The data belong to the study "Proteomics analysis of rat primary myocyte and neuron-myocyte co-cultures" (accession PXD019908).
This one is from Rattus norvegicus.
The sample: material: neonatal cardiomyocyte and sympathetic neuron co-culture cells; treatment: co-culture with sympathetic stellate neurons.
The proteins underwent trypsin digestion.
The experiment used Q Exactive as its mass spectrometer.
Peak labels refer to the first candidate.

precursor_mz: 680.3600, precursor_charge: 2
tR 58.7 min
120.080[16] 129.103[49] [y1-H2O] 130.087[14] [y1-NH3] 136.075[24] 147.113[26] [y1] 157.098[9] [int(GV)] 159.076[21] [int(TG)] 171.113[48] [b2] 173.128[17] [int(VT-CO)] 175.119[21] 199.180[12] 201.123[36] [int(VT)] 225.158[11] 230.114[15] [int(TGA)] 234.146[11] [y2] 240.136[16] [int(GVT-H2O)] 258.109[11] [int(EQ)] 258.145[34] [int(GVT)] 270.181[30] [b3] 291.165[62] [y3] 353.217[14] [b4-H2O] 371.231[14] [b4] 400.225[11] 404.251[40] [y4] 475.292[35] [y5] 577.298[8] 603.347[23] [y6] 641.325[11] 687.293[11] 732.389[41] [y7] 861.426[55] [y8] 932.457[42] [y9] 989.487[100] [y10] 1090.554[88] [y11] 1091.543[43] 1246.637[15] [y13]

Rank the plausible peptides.
LGVTGAEEQALGSK
Probability: 0.99

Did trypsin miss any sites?
Missed cleavages: none.

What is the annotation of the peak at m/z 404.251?
The m/z 404.251 peak is y4, meaning the last 4 residues (LGSK), charge 1+.